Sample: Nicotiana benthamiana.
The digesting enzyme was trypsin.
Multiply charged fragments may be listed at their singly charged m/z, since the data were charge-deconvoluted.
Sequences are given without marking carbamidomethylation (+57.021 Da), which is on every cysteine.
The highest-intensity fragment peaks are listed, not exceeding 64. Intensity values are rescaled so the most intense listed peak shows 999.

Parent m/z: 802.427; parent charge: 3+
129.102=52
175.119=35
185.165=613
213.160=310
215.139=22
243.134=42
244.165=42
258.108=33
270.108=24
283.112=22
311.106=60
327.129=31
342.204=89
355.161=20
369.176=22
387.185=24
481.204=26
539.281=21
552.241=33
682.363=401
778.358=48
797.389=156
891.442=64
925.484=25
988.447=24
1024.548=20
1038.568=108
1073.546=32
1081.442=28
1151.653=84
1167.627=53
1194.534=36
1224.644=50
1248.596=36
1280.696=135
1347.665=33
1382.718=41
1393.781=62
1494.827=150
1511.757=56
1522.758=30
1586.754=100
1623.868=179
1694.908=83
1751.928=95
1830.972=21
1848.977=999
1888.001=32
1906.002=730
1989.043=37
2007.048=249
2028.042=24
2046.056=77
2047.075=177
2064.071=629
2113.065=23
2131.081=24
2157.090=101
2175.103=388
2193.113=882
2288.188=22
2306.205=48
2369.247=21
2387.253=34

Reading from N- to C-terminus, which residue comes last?
Arginine (R).

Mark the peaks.
- 1848.977: y17
- 2193.113: y21
- 1906.002: y18
- 2064.071: y20
- 185.165: a2
- 682.363: y6
- 2175.103: y21-H2O
- 213.160: b2
- 2007.048: y19
- 1623.868: y14
- 797.389: y7
- 1494.827: y13
- 1280.696: y11
- 1038.568: y9
- 1751.928: y16
- 342.204: b3
- 1151.653: y10
- 1694.908: y15
- 1393.781: y12
- 2306.205: y22
- 243.134: int(IE)
- 1989.043: y19-H2O
- 175.119: y1
- 258.108: int(GAE)
- 1888.001: y18-H2O
- 925.484: y8
- 215.139: int(TI)
- 2288.188: y22-H2O
- 539.281: b6-H2O
- 1830.972: y17-H2O
- 355.161: int(PGAE)

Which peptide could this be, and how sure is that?
VIEGTGPGAETIELIKDPQNPAR, 0.99

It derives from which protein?
Heterogeneous nuclear ribonucleoprotein Q isoform X1 (LOC104212373, A0A1U7UV39, Nicotiana sylvestris), residues 198 to 220 (shared; other genes: 1).

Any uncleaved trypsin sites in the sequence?
Cleavage was missed after K16, for a total of 1.